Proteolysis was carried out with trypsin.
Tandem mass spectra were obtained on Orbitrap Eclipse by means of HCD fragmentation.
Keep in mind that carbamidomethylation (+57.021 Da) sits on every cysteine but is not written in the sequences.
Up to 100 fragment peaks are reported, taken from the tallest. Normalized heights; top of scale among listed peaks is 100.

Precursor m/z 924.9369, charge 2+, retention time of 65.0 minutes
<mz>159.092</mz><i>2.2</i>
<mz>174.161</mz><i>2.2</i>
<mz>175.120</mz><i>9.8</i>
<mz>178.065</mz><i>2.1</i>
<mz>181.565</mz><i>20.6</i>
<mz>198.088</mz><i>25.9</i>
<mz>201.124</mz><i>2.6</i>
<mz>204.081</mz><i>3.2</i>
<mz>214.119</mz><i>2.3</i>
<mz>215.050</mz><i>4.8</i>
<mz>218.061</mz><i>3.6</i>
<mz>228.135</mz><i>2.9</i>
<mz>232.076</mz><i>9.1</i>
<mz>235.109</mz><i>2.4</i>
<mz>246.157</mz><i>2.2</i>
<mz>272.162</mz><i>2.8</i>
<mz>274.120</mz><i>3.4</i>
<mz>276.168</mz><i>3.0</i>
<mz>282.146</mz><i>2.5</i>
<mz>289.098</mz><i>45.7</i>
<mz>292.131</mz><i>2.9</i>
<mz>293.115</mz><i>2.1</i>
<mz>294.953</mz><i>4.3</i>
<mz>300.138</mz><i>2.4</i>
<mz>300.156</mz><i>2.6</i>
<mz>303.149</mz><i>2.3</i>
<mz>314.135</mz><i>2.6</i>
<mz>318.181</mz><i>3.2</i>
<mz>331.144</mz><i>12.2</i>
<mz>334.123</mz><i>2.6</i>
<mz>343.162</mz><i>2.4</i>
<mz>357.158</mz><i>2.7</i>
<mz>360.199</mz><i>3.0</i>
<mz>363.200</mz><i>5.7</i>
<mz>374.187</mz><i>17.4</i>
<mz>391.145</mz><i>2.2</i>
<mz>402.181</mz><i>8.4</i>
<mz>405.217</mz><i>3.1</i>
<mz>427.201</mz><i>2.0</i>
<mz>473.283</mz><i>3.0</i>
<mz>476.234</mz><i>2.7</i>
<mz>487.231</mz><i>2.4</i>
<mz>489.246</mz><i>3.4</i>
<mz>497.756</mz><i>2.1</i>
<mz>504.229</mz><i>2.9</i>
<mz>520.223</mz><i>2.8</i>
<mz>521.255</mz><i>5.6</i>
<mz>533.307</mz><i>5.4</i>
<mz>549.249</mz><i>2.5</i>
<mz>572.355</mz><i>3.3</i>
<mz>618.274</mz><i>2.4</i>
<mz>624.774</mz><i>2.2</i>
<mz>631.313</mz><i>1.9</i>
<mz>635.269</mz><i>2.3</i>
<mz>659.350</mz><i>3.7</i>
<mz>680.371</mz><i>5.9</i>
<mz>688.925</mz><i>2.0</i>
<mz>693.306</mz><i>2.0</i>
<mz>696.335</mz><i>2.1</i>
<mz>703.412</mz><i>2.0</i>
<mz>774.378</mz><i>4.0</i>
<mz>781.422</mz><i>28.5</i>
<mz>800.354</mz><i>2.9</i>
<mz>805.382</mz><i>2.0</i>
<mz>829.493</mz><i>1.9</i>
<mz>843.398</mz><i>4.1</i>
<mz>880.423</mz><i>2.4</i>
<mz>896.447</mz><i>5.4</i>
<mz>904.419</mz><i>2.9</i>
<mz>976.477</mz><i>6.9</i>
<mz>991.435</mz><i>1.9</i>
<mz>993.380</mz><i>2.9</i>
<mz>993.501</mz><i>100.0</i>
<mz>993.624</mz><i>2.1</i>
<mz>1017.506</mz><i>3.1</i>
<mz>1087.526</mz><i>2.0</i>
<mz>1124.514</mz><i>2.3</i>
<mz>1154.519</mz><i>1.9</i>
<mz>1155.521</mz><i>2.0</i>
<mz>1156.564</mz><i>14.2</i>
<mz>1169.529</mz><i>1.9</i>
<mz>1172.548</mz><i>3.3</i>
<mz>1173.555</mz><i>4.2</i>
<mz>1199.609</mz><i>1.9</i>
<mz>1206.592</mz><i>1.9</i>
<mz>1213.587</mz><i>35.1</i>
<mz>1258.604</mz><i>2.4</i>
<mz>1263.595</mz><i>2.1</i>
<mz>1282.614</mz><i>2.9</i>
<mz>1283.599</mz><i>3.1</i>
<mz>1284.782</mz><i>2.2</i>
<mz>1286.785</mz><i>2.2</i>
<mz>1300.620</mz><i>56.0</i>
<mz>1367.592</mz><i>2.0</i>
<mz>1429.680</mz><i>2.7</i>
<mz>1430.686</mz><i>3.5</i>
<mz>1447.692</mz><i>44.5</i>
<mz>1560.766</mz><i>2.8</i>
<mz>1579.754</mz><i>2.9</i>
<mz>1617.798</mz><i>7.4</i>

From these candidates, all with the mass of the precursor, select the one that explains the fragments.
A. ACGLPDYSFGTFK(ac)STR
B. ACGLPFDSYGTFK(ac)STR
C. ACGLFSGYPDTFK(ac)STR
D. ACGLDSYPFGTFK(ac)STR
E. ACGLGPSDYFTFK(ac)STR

C. b and y ions matched to peaks: 12 for A, 12 for B, 19 for C, 12 for D and 13 for E.

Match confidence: near certain, 99%
Fragment ions: {"y1": 175.120, "a2": 204.081, "int CG": 218.061, "b2": 232.076, "int FS": 235.109, "int FSG-H2O": 274.120, "y2": 276.168, "b3": 289.098, "int FSG": 292.131, "int PDT": 314.135, "int FK(ac)": 318.181, "int CGL": 331.144, "y3": 363.200, "a4": 374.187, "b4": 402.181, "int FK(ac)S": 405.217, "a5": 521.255, "y4": 533.307, "b5": 549.249, "b6-H2O": 618.274, "int PDTFK(ac)": 631.313, "y5": 680.371, "b7": 693.306, "y6": 781.422, "y7": 896.447, "y8-NH3": 976.477, "y8": 993.501, "y9": 1156.564, "y10": 1213.587, "y11-H2O": 1282.614, "y11-NH3": 1283.599, "y11": 1300.620, "y12-H2O": 1429.680, "y12-H2O M+1": 1430.686, "y12": 1447.692, "y13": 1560.766, "y14": 1617.798}